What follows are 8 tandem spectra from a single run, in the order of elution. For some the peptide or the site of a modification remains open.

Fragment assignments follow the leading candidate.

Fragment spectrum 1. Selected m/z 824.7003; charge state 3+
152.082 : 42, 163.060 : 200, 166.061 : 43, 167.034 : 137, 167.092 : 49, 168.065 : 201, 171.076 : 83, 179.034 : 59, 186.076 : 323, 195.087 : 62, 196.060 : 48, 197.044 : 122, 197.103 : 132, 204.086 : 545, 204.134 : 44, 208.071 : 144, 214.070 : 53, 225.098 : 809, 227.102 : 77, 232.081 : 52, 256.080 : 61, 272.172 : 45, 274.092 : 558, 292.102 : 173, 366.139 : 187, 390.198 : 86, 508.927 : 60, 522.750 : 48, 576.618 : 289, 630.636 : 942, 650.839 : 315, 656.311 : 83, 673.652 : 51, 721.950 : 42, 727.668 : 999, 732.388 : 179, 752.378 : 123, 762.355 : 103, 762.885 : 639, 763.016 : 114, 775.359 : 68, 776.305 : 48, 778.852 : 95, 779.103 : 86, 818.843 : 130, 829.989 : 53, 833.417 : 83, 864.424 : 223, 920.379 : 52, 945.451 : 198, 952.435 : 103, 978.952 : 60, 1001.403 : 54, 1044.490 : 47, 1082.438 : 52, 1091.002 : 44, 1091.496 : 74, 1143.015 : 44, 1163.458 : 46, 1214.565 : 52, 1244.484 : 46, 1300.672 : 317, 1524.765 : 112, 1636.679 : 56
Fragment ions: no ion series assigned
Ranked matches: no confident match

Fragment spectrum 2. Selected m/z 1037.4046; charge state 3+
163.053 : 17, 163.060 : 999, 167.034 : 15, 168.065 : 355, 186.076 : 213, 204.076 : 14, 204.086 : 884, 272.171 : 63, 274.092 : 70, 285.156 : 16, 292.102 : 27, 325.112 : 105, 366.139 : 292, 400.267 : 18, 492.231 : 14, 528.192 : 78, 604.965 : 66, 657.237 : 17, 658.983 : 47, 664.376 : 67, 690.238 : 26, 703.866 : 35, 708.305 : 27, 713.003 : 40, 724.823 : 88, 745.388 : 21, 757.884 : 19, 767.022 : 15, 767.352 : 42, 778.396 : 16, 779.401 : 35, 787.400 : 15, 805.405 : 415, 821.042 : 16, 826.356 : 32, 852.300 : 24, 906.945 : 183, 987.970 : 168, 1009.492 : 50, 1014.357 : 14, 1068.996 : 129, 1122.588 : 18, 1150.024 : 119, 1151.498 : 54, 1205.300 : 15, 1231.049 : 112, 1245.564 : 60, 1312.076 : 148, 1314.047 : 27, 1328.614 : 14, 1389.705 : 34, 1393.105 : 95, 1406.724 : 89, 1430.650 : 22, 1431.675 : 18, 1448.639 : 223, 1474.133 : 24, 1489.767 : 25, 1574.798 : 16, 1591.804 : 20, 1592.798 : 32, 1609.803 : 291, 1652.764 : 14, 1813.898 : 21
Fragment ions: 492.231 = y4; 708.305 = y6; 168.065 = HexNAc-2H2O oxonium; 186.076 = HexNAc-H2O oxonium; 204.086 = HexNAc oxonium; 366.139 = HexHexNAc oxonium; 528.192 = Hex2HexNAc oxonium; 724.823 = Y1++; 826.356 = Y2++; 1245.564 = Y0; 1448.639 = Y1
Ranked matches:
  YLNFSESEEK with an N-glycan of about 1865 Da, composition not settled: probable, 90%

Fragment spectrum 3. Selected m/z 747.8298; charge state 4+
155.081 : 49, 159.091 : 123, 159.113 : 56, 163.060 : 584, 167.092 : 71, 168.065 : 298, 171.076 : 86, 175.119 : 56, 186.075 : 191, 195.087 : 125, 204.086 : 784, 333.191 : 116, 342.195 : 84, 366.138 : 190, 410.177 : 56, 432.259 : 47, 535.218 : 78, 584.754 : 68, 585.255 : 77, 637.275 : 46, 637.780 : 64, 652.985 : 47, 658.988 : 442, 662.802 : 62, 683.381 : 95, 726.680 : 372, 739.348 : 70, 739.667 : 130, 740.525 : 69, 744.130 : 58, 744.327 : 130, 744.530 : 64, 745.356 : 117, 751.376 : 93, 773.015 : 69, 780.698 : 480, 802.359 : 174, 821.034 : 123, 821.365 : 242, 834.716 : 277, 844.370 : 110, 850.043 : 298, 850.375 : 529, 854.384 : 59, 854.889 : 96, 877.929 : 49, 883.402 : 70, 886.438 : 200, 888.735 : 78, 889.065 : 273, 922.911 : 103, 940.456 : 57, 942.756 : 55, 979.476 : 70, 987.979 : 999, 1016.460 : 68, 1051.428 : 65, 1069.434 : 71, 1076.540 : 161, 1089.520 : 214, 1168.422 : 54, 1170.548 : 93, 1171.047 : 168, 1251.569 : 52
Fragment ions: 333.191 = y2; 432.259 = y3; 751.376 = y6; 979.476 = y8; 1076.540 = y9; 195.087 = b2; 410.177 = b4; 167.092 = a2; 168.065 = HexNAc-2H2O oxonium; 186.075 = HexNAc-H2O oxonium; 204.086 = HexNAc oxonium; 366.138 = HexHexNAc oxonium; 658.988 = Y1+++; 726.680 = Y2+++; 780.698 = Y3+++; 834.716 = Y4+++; 886.438 = Y0++; 888.735 = Y5+++; 987.979 = Y1++; 1089.520 = Y2++; 1170.548 = Y3++; 1251.569 = Y4++; 159.091 = immonium W; 1171.047 = Y3++ 13C
Ranked matches:
  GHTN(+1216.42)GTKPLDGFDVWK: probable, 90%

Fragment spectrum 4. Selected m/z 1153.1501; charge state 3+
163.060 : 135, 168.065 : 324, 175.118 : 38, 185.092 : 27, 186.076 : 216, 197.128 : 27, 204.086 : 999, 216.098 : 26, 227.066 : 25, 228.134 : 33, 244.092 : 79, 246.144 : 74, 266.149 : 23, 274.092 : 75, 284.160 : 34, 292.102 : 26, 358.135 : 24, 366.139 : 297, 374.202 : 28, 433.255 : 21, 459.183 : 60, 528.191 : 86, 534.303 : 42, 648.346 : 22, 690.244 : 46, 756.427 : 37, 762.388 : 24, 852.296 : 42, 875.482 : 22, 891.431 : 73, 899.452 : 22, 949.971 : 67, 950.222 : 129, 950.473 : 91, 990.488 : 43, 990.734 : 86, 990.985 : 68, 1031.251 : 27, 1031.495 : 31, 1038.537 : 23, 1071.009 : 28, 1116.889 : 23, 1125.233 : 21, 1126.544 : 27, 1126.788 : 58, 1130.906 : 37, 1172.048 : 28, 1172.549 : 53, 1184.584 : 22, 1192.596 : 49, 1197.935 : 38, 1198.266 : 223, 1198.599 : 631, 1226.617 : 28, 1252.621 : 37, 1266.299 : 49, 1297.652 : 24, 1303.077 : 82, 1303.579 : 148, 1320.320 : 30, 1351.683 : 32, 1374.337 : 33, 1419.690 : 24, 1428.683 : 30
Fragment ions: no ion series assigned
Ranked matches: no peptide assigned

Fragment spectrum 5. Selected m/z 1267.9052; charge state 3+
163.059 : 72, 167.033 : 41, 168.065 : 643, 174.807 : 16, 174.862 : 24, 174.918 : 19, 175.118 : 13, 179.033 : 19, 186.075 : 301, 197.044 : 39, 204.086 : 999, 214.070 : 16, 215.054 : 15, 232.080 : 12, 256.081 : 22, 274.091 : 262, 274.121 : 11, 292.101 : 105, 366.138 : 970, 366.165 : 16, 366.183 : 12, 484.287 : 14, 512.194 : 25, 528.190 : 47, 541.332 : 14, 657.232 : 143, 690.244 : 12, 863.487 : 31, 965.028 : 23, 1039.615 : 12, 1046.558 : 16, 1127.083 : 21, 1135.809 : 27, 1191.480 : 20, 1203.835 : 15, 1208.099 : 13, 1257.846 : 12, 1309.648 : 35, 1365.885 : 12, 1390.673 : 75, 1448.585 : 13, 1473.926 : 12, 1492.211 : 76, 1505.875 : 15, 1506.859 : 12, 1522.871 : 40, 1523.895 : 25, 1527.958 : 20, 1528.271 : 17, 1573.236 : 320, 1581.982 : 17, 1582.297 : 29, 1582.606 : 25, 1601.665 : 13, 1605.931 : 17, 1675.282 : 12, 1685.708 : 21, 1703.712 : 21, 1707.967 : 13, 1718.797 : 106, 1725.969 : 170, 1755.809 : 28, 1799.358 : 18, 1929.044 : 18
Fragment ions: no ion series assigned
Ranked matches: not identified

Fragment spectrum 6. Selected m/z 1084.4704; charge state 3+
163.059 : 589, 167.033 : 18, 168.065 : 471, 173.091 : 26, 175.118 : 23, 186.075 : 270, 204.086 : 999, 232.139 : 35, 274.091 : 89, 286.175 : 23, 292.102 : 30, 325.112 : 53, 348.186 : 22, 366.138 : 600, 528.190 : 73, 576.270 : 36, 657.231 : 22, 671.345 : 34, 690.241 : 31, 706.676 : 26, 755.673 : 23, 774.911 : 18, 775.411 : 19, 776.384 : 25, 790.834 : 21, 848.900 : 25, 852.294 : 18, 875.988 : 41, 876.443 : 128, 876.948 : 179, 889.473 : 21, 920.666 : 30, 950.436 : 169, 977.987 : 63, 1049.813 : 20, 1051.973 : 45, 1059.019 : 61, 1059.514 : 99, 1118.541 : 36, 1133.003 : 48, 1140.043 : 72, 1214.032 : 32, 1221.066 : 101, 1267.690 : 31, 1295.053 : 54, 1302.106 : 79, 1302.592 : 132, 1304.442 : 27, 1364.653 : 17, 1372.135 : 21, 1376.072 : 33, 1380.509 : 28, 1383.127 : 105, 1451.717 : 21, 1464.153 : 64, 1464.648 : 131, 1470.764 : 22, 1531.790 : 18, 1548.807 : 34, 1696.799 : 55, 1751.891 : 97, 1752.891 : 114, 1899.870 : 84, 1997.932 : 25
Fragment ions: 348.186 = y3; 671.345 = y6; 173.091 = b2; 286.175 = b3; 168.065 = HexNAc-2H2O oxonium; 186.075 = HexNAc-H2O oxonium; 204.086 = HexNAc oxonium; 366.138 = HexHexNAc oxonium; 528.190 = Hex2HexNAc oxonium; 774.911 = Y0++; 876.443 = Y1++; 977.987 = Y2++; 1059.019 = Y3++; 1140.043 = Y4++; 1221.066 = Y5++; 1548.807 = Y0; 1751.891 = Y1; 775.411 = Y0++ 13C; 876.948 = Y1++ 13C; 1059.514 = Y3++ 13C; 1752.891 = Y1 13C
Ranked matches:
  TAIFAFNISHVSNK with an N-glycan of about 1703 Da, composition not settled: probable, 90%

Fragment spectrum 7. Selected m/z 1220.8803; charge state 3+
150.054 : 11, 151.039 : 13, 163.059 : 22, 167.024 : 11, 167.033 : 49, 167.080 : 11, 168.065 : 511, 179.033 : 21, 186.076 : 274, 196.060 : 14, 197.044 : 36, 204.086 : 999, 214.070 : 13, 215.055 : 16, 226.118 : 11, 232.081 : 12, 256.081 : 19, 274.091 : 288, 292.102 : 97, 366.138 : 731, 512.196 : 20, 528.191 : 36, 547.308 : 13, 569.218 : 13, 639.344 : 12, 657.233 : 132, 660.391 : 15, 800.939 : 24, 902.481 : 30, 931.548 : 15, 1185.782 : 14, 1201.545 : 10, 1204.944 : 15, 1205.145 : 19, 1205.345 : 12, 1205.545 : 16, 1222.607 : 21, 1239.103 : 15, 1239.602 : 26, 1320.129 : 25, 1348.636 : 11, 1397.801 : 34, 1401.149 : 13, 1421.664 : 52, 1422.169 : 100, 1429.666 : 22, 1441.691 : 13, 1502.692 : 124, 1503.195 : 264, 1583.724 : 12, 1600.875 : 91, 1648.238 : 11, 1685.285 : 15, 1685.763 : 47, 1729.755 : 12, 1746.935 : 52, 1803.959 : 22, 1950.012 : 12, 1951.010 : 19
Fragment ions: 547.308 = y5; 660.391 = y6; 931.548 = y9; 639.344 = b7; 168.065 = HexNAc-2H2O oxonium; 186.076 = HexNAc-H2O oxonium; 204.086 = HexNAc oxonium; 274.091 = NeuAc-H2O oxonium; 292.102 = NeuAc oxonium; 366.138 = HexHexNAc oxonium; 512.196 = HexHexNAcFuc oxonium; 528.191 = Hex2HexNAc oxonium; 657.233 = HexHexNAcNeuAc oxonium; 800.939 = Y1++; 902.481 = Y2++; 1397.801 = Y0; 1600.875 = Y1; 1746.935 = Y1+Fuc; 1803.959 = Y2; 1950.012 = Y2+Fuc; 1951.010 = Y2+Fuc 13C
Ranked matches:
  VPGN(+2262.81)VTAVLGETLK: probable, 90%

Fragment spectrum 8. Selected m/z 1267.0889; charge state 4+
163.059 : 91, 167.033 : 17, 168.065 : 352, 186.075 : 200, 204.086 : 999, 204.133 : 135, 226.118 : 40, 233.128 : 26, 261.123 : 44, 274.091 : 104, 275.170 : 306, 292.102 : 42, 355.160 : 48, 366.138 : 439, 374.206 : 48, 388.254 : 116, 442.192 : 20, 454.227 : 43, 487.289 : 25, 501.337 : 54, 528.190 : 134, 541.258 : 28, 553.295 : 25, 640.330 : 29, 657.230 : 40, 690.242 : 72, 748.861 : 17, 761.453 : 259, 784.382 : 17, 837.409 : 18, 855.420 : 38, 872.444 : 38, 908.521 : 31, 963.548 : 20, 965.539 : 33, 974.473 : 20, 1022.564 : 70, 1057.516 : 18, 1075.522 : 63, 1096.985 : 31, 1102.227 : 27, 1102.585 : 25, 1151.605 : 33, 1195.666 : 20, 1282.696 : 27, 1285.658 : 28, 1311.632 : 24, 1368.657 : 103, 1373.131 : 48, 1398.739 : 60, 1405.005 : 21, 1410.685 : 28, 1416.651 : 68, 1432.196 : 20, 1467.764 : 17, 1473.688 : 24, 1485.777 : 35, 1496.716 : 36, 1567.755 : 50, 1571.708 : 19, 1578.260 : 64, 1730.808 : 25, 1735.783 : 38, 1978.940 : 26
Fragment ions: no ion series assigned
Ranked matches: unidentified

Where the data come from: Protease: trypsin. Fragmentation was carried out by HCD.